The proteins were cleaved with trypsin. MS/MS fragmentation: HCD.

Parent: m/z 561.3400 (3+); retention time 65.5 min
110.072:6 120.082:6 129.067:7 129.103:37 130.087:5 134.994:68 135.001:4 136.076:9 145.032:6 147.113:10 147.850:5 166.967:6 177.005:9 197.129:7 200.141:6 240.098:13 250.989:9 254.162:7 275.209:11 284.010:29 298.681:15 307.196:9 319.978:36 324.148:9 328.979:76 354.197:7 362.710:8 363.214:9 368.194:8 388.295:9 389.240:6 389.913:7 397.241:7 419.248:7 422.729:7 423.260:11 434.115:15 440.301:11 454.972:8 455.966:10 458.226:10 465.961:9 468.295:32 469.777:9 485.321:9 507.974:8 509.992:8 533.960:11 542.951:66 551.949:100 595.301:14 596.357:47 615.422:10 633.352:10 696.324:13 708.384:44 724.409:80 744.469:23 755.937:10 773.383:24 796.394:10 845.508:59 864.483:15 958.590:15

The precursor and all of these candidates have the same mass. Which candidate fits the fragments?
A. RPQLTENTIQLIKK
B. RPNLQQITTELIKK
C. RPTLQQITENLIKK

C = RPTLQQITENLIKK.

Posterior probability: 99%
Assignments: [(129.103, "y1-H2O"), (130.087, "y1-NH3"), (147.113, "y1"), (254.162, "b2"), (275.209, "y2"), (298.681, "b5++"), (354.197, "b6-NH3++"), (362.710, "b6++"), (388.295, "y3"), (419.248, "b7++"), (423.260, "y7++"), (440.301, "a4"), (458.226, "internal-ITEN"), (468.295, "b4"), (469.777, "b8++"), (596.357, "b5"), (615.422, "y5"), (724.409, "b6"), (744.469, "y6"), (845.508, "y7"), (958.590, "y8")]